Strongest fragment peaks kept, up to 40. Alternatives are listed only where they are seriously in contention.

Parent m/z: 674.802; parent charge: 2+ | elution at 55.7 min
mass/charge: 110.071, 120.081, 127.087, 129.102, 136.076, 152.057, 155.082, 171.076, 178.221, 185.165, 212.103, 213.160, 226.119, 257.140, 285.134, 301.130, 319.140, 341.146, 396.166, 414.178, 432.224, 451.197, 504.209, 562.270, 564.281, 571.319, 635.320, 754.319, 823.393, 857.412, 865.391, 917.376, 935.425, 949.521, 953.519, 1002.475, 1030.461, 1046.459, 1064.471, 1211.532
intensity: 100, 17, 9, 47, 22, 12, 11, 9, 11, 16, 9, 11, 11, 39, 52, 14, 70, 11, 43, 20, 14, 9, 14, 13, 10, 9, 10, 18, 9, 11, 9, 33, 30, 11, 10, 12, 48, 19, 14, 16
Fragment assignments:
319.14 y2 +HY
432.22 y3 +I
935.43 y7
1064.47 y8 +E
1211.53 y9 +F
285.13 b2 +HF
414.18 b3 +E
754.32 b6 +PNE
917.38 b7 +Y
1030.46 b8 +I
301.13 y2-H2O
1046.46 y8-H2O
396.17 b3-H2O
257.14 a2
212.10 internal PN
341.15 internal EPN
504.21 internal PNEY
110.07 H immonium
120.08 F immonium
136.08 Y immonium
Proposed sequence: HFEPNEYIHY
ID confidence: 99%
PTMs: none | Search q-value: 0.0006 | From protein: Aconitate hydratase, mitochondrial (ACO2, Q99798) | Species: Homo sapiens | Order not shown by the fragments: P4-E6, H9-Y10

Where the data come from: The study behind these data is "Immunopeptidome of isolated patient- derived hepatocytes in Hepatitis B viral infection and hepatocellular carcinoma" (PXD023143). The sample comes from Homo sapiens. Experimental condition: extract: HLA-I bound peptides (immunoprecipitation). Protease: none. Instrument used: Orbitrap Fusion Lumos. Fragmentation used: HCD.